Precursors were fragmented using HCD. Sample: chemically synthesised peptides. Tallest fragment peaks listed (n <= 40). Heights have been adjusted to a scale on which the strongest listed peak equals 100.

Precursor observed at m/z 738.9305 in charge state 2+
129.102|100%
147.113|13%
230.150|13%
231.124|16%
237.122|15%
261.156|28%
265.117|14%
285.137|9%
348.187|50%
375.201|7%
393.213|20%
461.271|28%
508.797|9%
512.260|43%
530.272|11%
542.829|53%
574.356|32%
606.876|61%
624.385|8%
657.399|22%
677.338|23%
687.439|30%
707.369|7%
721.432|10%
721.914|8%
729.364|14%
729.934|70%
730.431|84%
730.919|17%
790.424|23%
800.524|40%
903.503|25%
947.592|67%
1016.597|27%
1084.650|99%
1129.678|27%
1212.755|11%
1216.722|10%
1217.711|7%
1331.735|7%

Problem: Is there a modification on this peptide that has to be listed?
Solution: No, there is none to report.

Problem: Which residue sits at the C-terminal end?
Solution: Lysine, written K.

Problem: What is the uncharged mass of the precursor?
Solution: A neutral mass of 1475.846 Da follows from (m/z − 1.00728) × 2.

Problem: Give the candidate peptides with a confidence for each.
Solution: YTKHFIILLSNK
How sure: 0.99

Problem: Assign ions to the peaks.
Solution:
129.102 y1-H2O
1084.650 y9
947.592 y8
606.876 y10++
542.829 y9++
348.187 y3
512.260 b4-H2O
800.524 y7
574.356 y5
687.439 y6
261.156 y2
461.271 y4
1016.597 b8
1129.678 b9
903.503 b7
790.424 b6
677.338 b5
657.399 y11++
393.213 b3
237.122 a2
265.117 b2
230.150 int(TK)
147.113 y1
530.272 b4
1212.755 y10
508.797 b8++
285.137 int(HF)
375.201 b3-H2O

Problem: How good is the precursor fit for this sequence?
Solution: Error in ppm: -2.4 (calculated m/z 738.9323).

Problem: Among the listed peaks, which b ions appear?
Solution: b2, b3, b4, b5, b6, b7, b8 and b9.

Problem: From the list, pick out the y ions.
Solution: y1, y2, y3, y4, y5, y6, y7, y8, y9, y10 and y11.

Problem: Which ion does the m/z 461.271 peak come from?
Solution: The annotation at m/z 461.271 is y4, which stands for the last 4 residues (LSNK), charge 1+.